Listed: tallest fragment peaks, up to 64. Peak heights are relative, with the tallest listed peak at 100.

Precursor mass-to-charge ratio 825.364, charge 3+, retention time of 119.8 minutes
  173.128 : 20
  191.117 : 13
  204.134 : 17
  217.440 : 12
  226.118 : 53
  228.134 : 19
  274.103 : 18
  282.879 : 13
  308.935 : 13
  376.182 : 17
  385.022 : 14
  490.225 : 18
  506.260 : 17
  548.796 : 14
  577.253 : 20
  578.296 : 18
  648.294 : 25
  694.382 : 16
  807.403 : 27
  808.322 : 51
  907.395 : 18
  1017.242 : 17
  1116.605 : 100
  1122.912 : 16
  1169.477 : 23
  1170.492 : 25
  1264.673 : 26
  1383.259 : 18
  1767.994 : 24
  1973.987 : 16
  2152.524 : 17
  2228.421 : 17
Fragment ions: y8 (808.322), y7 (648.294), y11 (1169.477), y6 (577.253), b2 (228.134), y9 (907.395), y5 (490.225), y2 (204.134), y4 (376.182)
Interpretation: LNPQPYFADC[+57.0215]VFDVC[+57.0215]ASNGDGK (strong, 90%)
Share of listed intensity explained: 28% | Bond coverage: 9 of 21 | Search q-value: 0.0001 | Source protein: Fc gamma binding protein (FCGBP, A0A671TVG4) | Taxon: Sparus aurata | Observed mass: 2473.070 Da | Order taken from the database: L1-N2, P3-V11, F12-D13, G19-D20, G21-K22

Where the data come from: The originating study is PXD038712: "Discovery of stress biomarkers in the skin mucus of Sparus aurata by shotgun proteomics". The biological source of the sample is Sparus aurata. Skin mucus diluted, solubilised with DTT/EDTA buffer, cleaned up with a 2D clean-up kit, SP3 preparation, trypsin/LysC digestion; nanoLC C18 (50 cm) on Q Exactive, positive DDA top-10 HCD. Conditions of this sample: material: skin mucus; treatment: hypoxia. The peptides result from digestion with trypsin. The spectra were recorded on Q Exactive.